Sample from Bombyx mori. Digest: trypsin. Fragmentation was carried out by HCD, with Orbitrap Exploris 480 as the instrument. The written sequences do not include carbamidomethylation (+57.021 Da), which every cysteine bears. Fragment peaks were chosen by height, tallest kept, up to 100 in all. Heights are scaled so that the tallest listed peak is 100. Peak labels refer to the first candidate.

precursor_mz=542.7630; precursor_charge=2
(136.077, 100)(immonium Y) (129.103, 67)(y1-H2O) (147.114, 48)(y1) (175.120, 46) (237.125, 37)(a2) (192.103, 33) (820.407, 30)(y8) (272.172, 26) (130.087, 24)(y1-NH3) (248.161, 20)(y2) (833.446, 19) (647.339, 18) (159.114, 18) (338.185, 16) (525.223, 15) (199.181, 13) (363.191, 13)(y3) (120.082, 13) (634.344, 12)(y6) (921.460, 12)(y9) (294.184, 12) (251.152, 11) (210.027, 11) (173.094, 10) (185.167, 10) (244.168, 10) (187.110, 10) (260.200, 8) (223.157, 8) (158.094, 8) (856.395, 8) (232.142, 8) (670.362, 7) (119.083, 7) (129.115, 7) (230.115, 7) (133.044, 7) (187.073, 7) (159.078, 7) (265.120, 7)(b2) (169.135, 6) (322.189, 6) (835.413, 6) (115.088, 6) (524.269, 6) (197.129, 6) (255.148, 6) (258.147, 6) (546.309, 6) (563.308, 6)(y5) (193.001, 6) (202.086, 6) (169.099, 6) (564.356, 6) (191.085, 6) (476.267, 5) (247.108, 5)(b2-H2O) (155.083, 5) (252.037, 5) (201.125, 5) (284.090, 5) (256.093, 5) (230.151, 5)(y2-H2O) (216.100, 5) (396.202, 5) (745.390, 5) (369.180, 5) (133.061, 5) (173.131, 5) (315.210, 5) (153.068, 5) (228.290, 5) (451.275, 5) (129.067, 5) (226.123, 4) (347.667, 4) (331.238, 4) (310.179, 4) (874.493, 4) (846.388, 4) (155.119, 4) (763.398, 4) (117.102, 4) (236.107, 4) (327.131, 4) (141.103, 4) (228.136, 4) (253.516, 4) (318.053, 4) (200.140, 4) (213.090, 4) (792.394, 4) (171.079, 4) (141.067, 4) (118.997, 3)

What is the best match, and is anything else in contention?
YTGEASIDTK
Certainty: 0.99

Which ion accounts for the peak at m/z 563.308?
m/z 563.308 corresponds to y5, i.e. the last 5 residues (SIDTK), charge 1+.

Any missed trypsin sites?
No, none.